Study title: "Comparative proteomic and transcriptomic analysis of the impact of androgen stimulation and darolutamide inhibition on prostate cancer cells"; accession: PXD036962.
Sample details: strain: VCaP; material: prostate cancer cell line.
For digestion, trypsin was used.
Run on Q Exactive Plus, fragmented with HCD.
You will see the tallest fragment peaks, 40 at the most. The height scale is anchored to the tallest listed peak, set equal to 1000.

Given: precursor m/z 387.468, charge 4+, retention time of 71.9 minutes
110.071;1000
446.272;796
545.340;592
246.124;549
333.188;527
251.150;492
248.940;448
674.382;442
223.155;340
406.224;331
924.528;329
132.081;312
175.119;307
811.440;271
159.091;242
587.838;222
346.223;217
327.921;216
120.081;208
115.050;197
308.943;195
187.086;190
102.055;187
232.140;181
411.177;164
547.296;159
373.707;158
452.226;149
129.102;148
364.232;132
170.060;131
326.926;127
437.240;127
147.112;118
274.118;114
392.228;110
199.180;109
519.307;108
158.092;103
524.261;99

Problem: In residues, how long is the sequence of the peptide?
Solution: 13 residues in total.

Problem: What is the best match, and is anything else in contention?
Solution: VSWHLLHEVLTGR [confident]

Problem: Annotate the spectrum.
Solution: immonium H = 110.071, y4 = 446.272, y5 = 545.340, internal SW-CO = 246.124, y3 = 333.188, internal HL = 251.150, y6 = 674.382, internal HL-CO = 223.155, y7^2 = 406.224, y8 = 924.528, y1 = 175.119, y7 = 811.440, immonium W = 159.091, y10^2 = 587.838, immonium E = 102.055, y2 = 232.140, internal SWH = 411.177, internal HLL = 364.232, b7^2 = 437.240, internal SW = 274.118, y10^3 = 392.228, y9^2 = 519.307, y1-NH3 = 158.092, internal SWHL = 524.261

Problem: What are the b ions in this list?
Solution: b7.